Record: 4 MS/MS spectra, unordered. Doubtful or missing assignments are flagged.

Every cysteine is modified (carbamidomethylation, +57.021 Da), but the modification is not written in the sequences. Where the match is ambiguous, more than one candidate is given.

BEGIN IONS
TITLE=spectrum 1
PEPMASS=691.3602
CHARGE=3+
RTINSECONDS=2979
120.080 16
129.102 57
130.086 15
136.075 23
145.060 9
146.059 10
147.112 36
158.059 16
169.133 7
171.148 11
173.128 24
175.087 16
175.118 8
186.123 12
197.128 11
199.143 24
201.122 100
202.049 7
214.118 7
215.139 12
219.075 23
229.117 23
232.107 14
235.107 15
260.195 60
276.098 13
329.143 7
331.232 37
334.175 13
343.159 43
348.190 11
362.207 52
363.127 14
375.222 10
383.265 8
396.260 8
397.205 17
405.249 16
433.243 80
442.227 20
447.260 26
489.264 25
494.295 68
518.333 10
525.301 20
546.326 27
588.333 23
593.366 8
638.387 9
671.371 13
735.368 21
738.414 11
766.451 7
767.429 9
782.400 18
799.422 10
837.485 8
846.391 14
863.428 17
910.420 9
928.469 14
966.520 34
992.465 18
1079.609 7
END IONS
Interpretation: DINVKPVAELEQM(ox)VNDLK picked at isotope +1 - 99%
Monoisotopic mass: 2070.0667 Da | Observed mass: 2071.059 Da (M+1 peak)
Labelled peaks: {"147.112": "y1", "260.195": "y2", "375.222": "y3", "489.264": "y4", "588.333": "y5", "735.368": "y6", "863.428": "y7", "992.465": "y8", "229.117": "b2", "343.159": "b3", "442.227": "b4", "837.485": "b8", "966.520": "b9", "1079.609": "b10", "129.102": "y1-18", "130.086": "y1-17", "671.371": "y6-64", "799.422": "y7-64", "846.391": "y7-17", "928.469": "y8-64", "201.122": "a2", "329.143": "int(VND)", "396.260": "int(KPVA)", "397.205": "int(PVAE)"}

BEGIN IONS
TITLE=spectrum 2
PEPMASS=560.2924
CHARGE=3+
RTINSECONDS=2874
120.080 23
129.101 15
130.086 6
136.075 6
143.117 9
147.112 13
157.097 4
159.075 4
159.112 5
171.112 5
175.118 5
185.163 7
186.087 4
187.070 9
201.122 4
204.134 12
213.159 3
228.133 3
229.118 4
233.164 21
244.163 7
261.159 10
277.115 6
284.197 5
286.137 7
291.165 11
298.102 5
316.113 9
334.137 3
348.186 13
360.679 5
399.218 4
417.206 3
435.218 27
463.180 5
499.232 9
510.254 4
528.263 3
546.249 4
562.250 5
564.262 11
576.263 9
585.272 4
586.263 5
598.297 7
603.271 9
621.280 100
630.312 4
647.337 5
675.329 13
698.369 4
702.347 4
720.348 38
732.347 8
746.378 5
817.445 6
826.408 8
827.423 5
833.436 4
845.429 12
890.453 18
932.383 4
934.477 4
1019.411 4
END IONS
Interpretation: IFEGEVLGLVGESGSGK picked at isotope +1 - 99%
Monoisotopic mass: 1676.8621 Da | Observed mass: 1677.855 Da (M+1 peak)
Labelled peaks: {"147.112": "y1", "204.134": "y2", "291.165": "y3", "348.186": "y4", "435.218": "y5", "564.262": "y6", "621.280": "y7", "720.348": "y8", "360.679": "y8(2+)", "833.436": "y9", "890.453": "y10", "261.159": "b2", "576.263": "b5", "675.329": "b6", "845.429": "b8", "129.101": "y1-18", "130.086": "y1-17", "417.206": "y5-18", "546.249": "y6-18", "603.271": "y7-18", "827.423": "b8-18", "233.164": "a2", "647.337": "a6", "817.445": "a8", "143.117": "int(LG-28)", "157.097": "int(VG)", "159.075": "int(EG-28)", "171.112": "int(LG)", "185.163": "int(VL-28)", "187.070": "int(EG)", "201.122": "int(EV-28)", "213.159": "int(VL)", "229.118": "int(EV)", "277.115": "int(FE)", "284.197": "int(LGL)", "286.137": "int(GEV)", "298.102": "int(EGE-18)", "316.113": "int(EGE)", "334.137": "int(FEG)", "463.180": "int(FEGE)", "120.080": "Imm-F"}

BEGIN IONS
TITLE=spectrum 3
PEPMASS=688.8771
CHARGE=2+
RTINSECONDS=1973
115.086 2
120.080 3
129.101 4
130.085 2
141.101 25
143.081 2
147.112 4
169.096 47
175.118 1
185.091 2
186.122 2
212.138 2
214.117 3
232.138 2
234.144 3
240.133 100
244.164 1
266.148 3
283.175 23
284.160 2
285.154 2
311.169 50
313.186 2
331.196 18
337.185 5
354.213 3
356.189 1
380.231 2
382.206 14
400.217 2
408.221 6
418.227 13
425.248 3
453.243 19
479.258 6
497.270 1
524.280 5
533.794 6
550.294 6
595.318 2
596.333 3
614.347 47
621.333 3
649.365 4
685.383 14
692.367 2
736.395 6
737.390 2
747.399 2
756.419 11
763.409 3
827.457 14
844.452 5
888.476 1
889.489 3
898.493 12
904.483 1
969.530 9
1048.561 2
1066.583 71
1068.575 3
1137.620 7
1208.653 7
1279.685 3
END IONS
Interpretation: PAAAPAAAAAPVSPSK - 99%
Monoisotopic mass: 1375.7460 Da | Observed mass: 1375.740 Da
Labelled peaks: {"147.112": "y1", "234.144": "y2", "331.196": "y3", "418.227": "y4", "614.347": "y6", "685.383": "y7", "756.419": "y8", "827.457": "y9", "898.493": "y10", "969.530": "y11", "1066.583": "y12", "533.794": "y12(2+)", "1137.620": "y13", "1208.653": "y14", "1279.685": "y15", "169.096": "b2", "240.133": "b3", "311.169": "b4", "408.221": "b5", "479.258": "b6", "550.294": "b7", "621.333": "b8", "692.367": "b9", "763.409": "b10", "129.101": "y1-18", "130.085": "y1-17", "313.186": "y3-18", "400.217": "y4-18", "596.333": "y6-18", "141.101": "a2", "212.138": "a3", "283.175": "a4", "115.086": "int(AA-28)", "143.081": "int(AA)", "185.091": "int(SP)", "214.117": "int(AAA)", "266.148": "int(PVS-18)", "284.160": "int(PVS)", "285.154": "int(AAAA)", "382.206": "int(PAAAA)", "453.243": "int(PAAAAA)"}

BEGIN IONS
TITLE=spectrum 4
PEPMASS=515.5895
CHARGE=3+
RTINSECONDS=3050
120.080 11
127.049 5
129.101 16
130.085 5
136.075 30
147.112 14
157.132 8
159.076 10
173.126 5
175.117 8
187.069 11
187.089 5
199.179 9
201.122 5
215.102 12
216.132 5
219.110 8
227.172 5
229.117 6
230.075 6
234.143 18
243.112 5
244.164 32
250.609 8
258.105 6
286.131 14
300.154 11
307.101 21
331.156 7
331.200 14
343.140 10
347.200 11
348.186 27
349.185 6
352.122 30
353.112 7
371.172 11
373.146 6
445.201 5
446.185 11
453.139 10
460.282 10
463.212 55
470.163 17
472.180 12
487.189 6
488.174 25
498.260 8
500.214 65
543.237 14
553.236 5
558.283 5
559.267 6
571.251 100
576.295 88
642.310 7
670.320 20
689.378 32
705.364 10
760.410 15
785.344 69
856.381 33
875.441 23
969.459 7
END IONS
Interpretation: M(ox)IQE(-h2o)AVDALIDNSK - 65%
Observed mass: 1543.747 Da
Labelled peaks: {"147.112": "y1", "234.143": "y2", "348.186": "y3", "463.212": "y4", "576.295": "y5", "689.378": "y6", "760.410": "y7", "875.441": "y8", "500.214": "b4", "571.251": "b5", "670.320": "b6", "785.344": "b7", "856.381": "b8", "969.459": "b9", "129.101": "y1-18", "130.085": "y1-17", "216.132": "y2-18", "331.156": "y3-17", "445.201": "y4-18", "446.185": "y4-17", "558.283": "y5-18", "559.267": "y5-17", "243.112": "b2-18", "371.172": "b3-18", "553.236": "b5-18", "159.076": "int(DA-28)", "187.069": "int(DA)", "199.179": "int(LI-28)", "201.122": "int(ID-28)", "215.102": "int(VD)", "227.172": "int(LI)", "229.117": "int(ID)", "230.075": "int(DN)", "300.154": "int(DAL)"}

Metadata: Proteins were subjected to digestion with trypsin. Instrument used: Orbitrap Exploris 480. Fragmentation used: HCD.